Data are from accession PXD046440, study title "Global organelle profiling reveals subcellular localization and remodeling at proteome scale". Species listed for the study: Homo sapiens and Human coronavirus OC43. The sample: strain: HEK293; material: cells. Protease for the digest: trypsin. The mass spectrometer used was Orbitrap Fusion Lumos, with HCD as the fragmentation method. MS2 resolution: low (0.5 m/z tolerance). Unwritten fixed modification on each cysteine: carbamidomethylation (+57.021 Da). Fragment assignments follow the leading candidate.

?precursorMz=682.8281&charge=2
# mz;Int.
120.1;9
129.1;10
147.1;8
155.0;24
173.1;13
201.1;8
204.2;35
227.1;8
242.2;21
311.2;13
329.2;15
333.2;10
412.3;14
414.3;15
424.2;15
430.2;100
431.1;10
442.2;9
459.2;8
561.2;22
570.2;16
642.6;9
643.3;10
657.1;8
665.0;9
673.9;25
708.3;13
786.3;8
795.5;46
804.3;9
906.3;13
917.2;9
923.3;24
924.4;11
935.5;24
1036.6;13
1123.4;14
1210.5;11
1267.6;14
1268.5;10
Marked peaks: 120.1 [imm. F]; 129.1 [y1-18]; 147.1 [y1]; 155.0 [b2]; 204.2 [y2]; 242.2 [b3]; 311.2 [b4-18]; 329.2 [b4]; 333.2 [y3]; 412.3 [y4-18]; 414.3 [a5]; 424.2 [b5-18]; 430.2 [y4]; 431.1 [y4 isotope]; 442.2 [b5]; 561.2 [y5]; 570.2 [b6]; 657.1 [b7]; 673.9 [precursor-18^2+]; 708.3 [y6]; 786.3 [b8-18]; 795.5 [y7]; 804.3 [b8]; 906.3 [y8-17]; 923.3 [y8]; 924.4 [y8 isotope]; 935.5 [b9]; 1036.6 [y9]; 1123.4 [y10]; 1210.5 [y11]; 1267.6 [y12]; 1268.5 [y12 isotope]
Top hit: PGSSLQSFMPEGK
Match confidence: almost certain
PTMs: none
Elemental formula: C59H93N15O20S
Mass error: -1.9 ppm
Backbone bonds with an ion: 12 of 12
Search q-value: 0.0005
Protein: SHC SH2 domain-binding protein 1 (SHCBP1, Q8NEM2)
Position in protein: 52-64
Neutral mass: 1363.642 Da
Order not shown by the fragments: none